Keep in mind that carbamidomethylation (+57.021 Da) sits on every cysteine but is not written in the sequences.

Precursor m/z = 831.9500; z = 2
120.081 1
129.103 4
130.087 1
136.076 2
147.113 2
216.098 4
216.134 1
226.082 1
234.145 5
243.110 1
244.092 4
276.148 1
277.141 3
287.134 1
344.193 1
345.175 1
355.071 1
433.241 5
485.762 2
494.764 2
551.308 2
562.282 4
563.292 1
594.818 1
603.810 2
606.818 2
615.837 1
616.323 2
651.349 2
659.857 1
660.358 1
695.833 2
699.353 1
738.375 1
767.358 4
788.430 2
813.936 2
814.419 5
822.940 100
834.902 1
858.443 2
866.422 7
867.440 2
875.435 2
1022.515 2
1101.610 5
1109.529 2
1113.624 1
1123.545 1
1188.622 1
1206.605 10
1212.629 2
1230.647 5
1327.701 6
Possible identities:
1) (ac)-HRPEALELLEAQSK: 90%
Mods: acetylation on the N-terminus | Chemical formula: C72H119N21O24 | Calculated monoisotopic mass: 1661.8737 Da | Error: +7.1 ppm | Share of listed intensity explained: 70% | Backbone bonds with an ion: 9 of 13 | Organism: Homo sapiens | Measured neutral mass: 1661.885 Da | Residues the ladder does not order: H1-R2, P3-E4, A5-E7
Identified fragments:
mz,ion
129.103,y1-H2O
130.087,y1-NH3
147.113,y1
216.098,internal QS
216.134,y2-H2O
234.145,y2
287.134,internal AQS
344.193,y3-H2O
345.175,y3-NH3
433.241,y4
485.762,b8-H2O 2+
494.764,b8 2+
551.308,b9 2+
562.282,b4
606.818,b10-H2O 2+
615.837,b10 2+
651.349,b11 2+
822.940,precursor-H2O 2+
875.435,b7
1101.610,b9
1212.629,b10-H2O
1230.647,b10
1327.701,y12

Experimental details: Sampled organism(s): Homo sapiens. Protease: trypsin. Method used for fragmentation: HCD.